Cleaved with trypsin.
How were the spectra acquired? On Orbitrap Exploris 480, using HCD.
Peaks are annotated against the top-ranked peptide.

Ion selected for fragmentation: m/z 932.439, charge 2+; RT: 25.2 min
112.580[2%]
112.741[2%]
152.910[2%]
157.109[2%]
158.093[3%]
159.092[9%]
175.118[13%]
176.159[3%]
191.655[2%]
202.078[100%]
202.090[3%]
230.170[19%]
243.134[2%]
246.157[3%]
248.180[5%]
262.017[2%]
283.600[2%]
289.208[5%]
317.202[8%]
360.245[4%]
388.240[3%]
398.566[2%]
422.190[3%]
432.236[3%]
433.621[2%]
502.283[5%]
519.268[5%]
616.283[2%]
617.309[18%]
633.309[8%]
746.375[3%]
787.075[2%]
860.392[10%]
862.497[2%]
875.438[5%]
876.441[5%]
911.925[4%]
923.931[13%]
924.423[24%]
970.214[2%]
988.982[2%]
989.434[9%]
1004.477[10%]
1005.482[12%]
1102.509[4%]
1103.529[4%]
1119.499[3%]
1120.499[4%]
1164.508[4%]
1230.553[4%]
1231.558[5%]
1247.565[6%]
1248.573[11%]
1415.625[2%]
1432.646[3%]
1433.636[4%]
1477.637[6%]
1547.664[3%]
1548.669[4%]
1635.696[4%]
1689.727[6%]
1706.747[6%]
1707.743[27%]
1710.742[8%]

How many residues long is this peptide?
Number of residues: 14.

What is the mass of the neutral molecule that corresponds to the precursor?
Subtract 1.00728 from the m/z and multiply the result by 2: 1862.863 Da.

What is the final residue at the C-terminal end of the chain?
Arginine, written R.

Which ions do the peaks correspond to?
y_1 +R = 175.118 | y_2 +A = 246.157 | y_3 +W = 432.236 | y_4 +S = 519.268 | y_5 +N = 633.309 | y_7 +LE = 875.438 | y_8 +E = 1004.477 | y_9 +D = 1119.499 | y_10 +Q = 1247.565 | y_13 +AND = 1547.664 | b_1 +(+229.16)-S = 317.202 | b_2 +A = 388.240 | b_3 +N = 502.283 | b_4 +D = 617.309 | b_6 +QD = 860.392 | b_7 +E = 989.434 | b_8 +L = 1102.509 | b_9 +E = 1231.558 | b_11 +NS = 1432.646 | y_1-H2O = 157.109 | y_1-NH3 = 158.093 | y_5-NH3 = 616.283 | y_10-NH3 = 1230.553 | b_11-NH3 = 1415.625 | a_1 = 289.208 | a_2 = 360.245 | parent-NH3^2 = 923.931 | immonium W = 159.092 | tag ion = 230.170 | y_7 M+1 = 876.441 | y_8 M+1 = 1005.482 | y_9 M+1 = 1120.499 | y_13 M+1 = 1548.669

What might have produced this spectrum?
(+229.16)-SANDQDELENSWAR
Est. probability: 0.99

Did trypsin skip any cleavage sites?
No, none.

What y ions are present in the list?
y1, y2, y3, y4, y5, y7, y8, y9, y10 and y13.

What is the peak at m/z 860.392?
At m/z 860.392 the ion is b_6, which denotes the first 6 residues (SANDQD), charge 1+.